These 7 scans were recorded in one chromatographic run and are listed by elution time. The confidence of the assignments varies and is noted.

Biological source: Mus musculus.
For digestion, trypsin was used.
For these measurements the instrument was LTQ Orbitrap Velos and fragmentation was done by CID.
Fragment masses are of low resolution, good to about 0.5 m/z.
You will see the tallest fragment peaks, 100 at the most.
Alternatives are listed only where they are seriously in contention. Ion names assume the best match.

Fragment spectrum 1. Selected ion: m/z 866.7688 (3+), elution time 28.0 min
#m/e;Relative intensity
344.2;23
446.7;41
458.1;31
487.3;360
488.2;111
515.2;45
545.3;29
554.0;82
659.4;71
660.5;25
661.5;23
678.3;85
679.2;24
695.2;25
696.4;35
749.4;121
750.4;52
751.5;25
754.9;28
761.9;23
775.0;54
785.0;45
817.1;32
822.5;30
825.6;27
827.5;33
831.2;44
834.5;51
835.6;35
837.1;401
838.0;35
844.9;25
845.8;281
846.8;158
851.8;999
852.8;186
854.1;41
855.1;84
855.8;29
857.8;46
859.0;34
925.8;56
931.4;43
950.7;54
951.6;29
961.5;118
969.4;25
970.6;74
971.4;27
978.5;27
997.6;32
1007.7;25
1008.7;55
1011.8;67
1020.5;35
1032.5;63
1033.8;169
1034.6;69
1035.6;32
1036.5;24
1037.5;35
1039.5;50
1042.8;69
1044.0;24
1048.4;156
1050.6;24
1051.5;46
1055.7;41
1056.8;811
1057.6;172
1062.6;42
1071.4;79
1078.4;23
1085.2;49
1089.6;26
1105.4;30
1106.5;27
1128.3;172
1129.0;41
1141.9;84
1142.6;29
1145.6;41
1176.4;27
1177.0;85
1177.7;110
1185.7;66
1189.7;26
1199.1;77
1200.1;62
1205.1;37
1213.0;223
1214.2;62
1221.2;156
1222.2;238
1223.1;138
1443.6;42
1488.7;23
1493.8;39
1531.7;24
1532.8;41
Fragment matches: no assignments
Proposed peptide: not identified
Observed mass: 2597.285 Da

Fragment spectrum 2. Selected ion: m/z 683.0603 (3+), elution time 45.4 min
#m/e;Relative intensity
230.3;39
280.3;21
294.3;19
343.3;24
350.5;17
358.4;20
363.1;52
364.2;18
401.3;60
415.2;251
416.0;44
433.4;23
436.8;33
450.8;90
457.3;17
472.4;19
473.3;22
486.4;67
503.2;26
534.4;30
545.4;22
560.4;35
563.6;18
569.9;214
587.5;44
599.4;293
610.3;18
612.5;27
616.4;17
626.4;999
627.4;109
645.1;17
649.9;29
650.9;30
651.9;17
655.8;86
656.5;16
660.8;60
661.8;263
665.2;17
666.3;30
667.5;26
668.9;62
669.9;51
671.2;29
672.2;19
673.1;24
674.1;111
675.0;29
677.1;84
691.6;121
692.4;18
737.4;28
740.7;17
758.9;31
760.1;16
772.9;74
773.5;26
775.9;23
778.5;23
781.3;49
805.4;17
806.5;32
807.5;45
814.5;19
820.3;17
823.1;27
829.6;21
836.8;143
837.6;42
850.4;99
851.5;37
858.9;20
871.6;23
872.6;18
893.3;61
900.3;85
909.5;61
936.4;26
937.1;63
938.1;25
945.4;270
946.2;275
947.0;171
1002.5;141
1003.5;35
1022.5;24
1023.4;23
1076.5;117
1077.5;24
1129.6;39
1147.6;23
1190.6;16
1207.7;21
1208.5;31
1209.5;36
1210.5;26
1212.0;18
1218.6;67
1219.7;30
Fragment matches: b3²⁺ at 415.2, b4²⁺ at 450.8, y4 at 503.2, b1 at 587.5, b7²⁺ at 599.4, b8²⁺ at 655.8, y5 at 666.3, y12²⁺ at 674.1, precursor-H2O³⁺ at 677.1, b9²⁺ at 691.6, y6 at 737.4, b3 at 829.6, b11²⁺ at 836.8, y7 at 850.4, y7 13C at 851.5, b13²⁺ at 937.1, y9 at 1076.5, y9 13C at 1077.5, y10 at 1147.6, y11 at 1218.6, y11 13C at 1219.7
Proposed peptide: [TMT6plex]-K[TMT6plex]LEAAED[Dehydrated]IAYQLSR (55%) or [TMT6plex]-K[TMT6plex]LEAAE[Dehydrated]DIAYQLSR (35%)
Observed mass: 2046.159 Da

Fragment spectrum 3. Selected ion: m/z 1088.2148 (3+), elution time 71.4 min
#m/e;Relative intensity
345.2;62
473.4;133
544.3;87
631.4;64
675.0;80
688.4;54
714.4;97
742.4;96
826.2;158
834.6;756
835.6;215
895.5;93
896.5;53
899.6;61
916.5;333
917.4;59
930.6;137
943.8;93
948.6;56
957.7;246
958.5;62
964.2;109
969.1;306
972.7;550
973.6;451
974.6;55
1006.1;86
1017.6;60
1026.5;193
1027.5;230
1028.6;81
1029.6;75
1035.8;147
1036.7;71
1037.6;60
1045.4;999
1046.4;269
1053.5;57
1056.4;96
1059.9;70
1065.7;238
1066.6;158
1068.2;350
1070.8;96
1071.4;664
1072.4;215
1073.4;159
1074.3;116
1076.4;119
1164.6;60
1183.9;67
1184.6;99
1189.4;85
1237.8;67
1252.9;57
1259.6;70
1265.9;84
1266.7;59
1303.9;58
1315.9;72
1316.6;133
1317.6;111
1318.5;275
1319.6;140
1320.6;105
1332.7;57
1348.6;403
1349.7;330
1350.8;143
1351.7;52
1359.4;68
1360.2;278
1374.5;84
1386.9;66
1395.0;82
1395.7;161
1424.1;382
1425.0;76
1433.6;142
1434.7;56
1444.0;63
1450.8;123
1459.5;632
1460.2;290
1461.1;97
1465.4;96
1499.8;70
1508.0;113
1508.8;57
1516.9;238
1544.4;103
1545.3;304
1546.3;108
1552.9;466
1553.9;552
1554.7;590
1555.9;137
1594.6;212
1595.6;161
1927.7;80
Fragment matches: b1 at 345.2, y2 at 473.4, b4 at 544.3, b5 at 631.4, y10²⁺ at 675.0, b6-H2O at 714.4, y4-H2O at 742.4, y12²⁺ at 834.6, b7 at 895.5, b7 13C at 896.5, y21³⁺ or b22³⁺ at 930.6, b14-H2O²⁺ at 948.6, b14²⁺ at 957.7, y14²⁺ at 972.7, b15²⁺ at 1006.1, y7 at 1017.6, b8 at 1026.5, y8 at 1164.6, b9 at 1189.4, y18²⁺ at 1265.9, y19²⁺ at 1316.6, b10 at 1318.5, b10 13C at 1319.6, y10 at 1348.6, y10 13C at 1349.7, y20²⁺ at 1360.2, b22²⁺ or y21²⁺ at 1395.0, y22²⁺ at 1424.1, b23²⁺ at 1444.0, y23²⁺ at 1459.5, b12 at 1594.6, b12 13C at 1595.6
Proposed peptide: [TMT6plex]-DAGASTYMYEFEYRPSFVSAMRPK[TMT6plex] as its M+1 isotope (99%)
Formula: C142[13C]8H223N33[15N]2O42S2; Explained intensity: 35%; Observed mass: 3261.623 Da (M+1 peak)

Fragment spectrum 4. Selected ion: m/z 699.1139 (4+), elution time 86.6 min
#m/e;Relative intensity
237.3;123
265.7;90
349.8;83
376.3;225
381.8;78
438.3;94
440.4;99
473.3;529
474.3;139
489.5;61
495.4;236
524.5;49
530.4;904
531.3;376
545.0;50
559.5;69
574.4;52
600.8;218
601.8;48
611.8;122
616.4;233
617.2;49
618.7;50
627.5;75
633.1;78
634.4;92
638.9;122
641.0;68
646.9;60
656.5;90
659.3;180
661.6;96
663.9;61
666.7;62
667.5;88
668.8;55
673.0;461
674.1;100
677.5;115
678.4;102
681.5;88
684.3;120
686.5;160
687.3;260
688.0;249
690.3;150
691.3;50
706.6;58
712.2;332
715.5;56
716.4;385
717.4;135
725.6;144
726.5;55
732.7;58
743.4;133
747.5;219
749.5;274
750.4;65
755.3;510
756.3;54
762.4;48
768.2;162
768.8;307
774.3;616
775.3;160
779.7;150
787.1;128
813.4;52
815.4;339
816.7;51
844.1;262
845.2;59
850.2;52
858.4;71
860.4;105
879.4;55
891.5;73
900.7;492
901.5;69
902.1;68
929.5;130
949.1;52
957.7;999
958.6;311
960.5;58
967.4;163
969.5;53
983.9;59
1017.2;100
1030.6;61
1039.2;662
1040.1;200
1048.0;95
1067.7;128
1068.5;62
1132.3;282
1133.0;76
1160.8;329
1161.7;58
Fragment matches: y2²⁺ at 237.3, y3²⁺ at 265.7, y1 at 376.3, b4²⁺ at 381.8, b5²⁺ at 438.3, y6²⁺ or a2 at 440.4, y2 at 473.3, y2 13C at 474.3, b6²⁺ at 495.4, y3 at 530.4, y3 13C at 531.3, b9²⁺ at 616.4, y4 at 659.3, b10²⁺ at 673.0, y5 at 716.4, y5 13C at 717.4, b4 at 762.4, b11²⁺ at 787.1, b12²⁺ at 844.1, y6 at 879.4, b13²⁺ at 900.7, b14²⁺ at 957.7, b15²⁺ at 1039.2, b16²⁺ at 1067.7, b17²⁺ at 1132.3, b18²⁺ at 1160.8
Proposed peptide: [TMT6plex]-THFFLNAGNLC[Nethylmaleimide]NLNYGEGPK[TMT6plex] as its M+1 isotope (95%)
Formula: C121[13C]8H192N30[15N]2O35S; Explained intensity: 46%; Observed mass: 2792.426 Da (M+1 peak)

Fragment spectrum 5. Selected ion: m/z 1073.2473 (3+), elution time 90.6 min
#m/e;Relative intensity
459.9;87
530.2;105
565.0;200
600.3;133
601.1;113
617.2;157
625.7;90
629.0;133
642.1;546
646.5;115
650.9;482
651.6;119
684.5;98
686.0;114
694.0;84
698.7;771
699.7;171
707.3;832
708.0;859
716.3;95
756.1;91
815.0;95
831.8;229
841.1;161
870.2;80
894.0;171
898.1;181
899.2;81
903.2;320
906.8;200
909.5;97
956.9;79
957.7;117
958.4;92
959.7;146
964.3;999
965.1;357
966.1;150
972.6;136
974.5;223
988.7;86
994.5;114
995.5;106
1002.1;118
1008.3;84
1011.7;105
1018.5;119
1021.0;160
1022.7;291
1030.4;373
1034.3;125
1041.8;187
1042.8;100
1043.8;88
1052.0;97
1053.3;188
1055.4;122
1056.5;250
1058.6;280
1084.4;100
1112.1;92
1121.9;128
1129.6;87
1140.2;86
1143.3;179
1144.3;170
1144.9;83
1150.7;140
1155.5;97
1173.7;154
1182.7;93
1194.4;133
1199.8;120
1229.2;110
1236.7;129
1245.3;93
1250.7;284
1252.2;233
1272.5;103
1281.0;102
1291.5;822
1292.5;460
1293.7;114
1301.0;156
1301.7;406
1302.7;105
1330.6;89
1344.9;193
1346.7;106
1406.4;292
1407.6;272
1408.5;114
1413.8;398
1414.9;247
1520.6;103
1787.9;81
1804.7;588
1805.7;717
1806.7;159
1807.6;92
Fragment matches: b4²⁺ at 459.9, y4 at 530.2, b6²⁺ at 565.0, y5 at 617.2, b8²⁺ at 650.9, b9²⁺ at 707.3, y6 at 716.3, b10²⁺ at 756.1, b12-H2O²⁺ at 841.1, y16²⁺ at 903.2, b13²⁺ at 906.8, y17²⁺ at 959.7, b14²⁺ at 964.3, y8 at 994.5, y21²⁺ at 1150.7, b7-NH3 at 1182.7, y10 or b18²⁺ at 1194.4, b7 at 1199.8, y11 at 1291.5, y11 13C at 1292.5, b20²⁺ at 1301.7, b21²⁺ at 1344.9, y12 at 1406.4, b9 at 1413.8, b9 13C at 1414.9, y16 at 1804.7, y16 13C at 1805.7
Proposed peptide: [TMT6plex]-YK[TMT6plex]PAPLATLPSTLDPAEYDVSPET[Formyl]R (75%) or [TMT6plex]-YK[TMT6plex]PAPLATLPSTLDPAEYDVS[Formyl]PETR (5%)
Observed mass: 3216.720 Da

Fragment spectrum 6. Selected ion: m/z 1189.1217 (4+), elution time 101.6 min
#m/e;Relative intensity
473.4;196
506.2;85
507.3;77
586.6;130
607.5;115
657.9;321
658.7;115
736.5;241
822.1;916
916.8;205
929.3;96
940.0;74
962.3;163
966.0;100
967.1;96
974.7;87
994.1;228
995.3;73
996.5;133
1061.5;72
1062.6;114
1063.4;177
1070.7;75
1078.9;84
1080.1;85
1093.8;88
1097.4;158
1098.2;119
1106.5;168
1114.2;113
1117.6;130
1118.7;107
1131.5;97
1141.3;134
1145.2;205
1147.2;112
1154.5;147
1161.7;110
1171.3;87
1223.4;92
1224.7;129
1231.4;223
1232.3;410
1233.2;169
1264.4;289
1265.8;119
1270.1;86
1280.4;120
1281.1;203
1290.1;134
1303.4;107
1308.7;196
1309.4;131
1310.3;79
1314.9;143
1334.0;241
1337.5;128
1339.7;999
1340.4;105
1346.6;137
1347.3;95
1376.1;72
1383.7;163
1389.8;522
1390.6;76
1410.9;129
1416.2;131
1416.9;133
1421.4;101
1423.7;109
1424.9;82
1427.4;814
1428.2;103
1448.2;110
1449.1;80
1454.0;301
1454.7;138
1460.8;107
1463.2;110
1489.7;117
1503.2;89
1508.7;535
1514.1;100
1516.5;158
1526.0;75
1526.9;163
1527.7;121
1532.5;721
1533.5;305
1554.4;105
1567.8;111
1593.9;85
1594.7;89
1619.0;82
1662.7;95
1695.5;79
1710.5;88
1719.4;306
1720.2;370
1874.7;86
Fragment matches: y2 at 473.4, b2 at 506.2, y3 at 586.6, b3 at 607.5, y7²⁺ at 657.9, b4 at 736.5, b14²⁺ at 966.0, b7 at 1061.5, y15²⁺ at 1097.4, b19²⁺ or y18-H2O²⁺ at 1280.4, y7 at 1314.9, y30³⁺ at 1339.7, b30³⁺ at 1346.6, b31³⁺ at 1389.8, y32³⁺ at 1416.2, b32³⁺ at 1427.4, y33³⁺ at 1454.0, y21²⁺ at 1460.8, y23²⁺ at 1593.9, b27-H2O²⁺ at 1710.5, b27²⁺ at 1719.4
Proposed peptide: [TMT6plex]-YITEPEVVFEEHEVN[Deamidated]EDIRPMTAFESDK[TMT6plex]EIELPK[TMT6plex] as its M+2 isotope (80%) or [TMT6plex]-YITEPEVVFEEHEVNEDIRPMTAFESDK[TMT6plex]EIELPK[TMT6plex] as its M+3 isotope (5%)
Observed mass: 4752.458 Da (M+2 peak)

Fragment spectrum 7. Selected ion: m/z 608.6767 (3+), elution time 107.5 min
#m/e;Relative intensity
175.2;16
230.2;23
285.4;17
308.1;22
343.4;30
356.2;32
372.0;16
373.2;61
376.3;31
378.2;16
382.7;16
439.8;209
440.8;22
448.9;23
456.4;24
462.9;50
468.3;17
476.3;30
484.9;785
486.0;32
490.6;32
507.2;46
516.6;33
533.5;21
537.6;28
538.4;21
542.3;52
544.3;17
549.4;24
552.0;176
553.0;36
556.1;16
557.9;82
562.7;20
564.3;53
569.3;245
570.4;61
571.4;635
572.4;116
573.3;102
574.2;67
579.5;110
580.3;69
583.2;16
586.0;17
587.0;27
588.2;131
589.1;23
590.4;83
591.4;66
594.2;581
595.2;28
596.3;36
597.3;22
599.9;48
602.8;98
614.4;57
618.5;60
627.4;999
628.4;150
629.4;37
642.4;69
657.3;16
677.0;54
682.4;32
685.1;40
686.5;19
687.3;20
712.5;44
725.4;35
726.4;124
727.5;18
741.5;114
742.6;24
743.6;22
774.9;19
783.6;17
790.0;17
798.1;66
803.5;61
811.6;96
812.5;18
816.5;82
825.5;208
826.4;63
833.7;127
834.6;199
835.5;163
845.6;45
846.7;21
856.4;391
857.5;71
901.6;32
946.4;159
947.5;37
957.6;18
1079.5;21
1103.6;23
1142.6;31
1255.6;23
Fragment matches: b1 at 343.4, y3 at 373.2, b6²⁺ at 439.8, b2 at 456.4, y9²⁺ at 542.3, y5 at 569.3, y5 13C at 570.4, b3 at 571.4, b3 13C at 572.4, precursor-H2O³⁺ at 602.8, y11²⁺ at 627.4, b4 at 642.4, y6 at 682.4, b11²⁺ at 726.4, b5 or y13²⁺ at 741.5, b13-H2O²⁺ at 816.5, b13²⁺ at 825.5, y7 at 845.6, y7 13C at 846.7, y8 at 946.4, y8 13C at 947.5, b8 at 1142.6, b9 at 1255.6
Proposed peptide: [TMT6plex]-LLDAVDTYIPVPTR, carrying a sodium ion in place of a proton (+21.982 Da) at an undetermined site (90%)
Observed mass: 1823.008 Da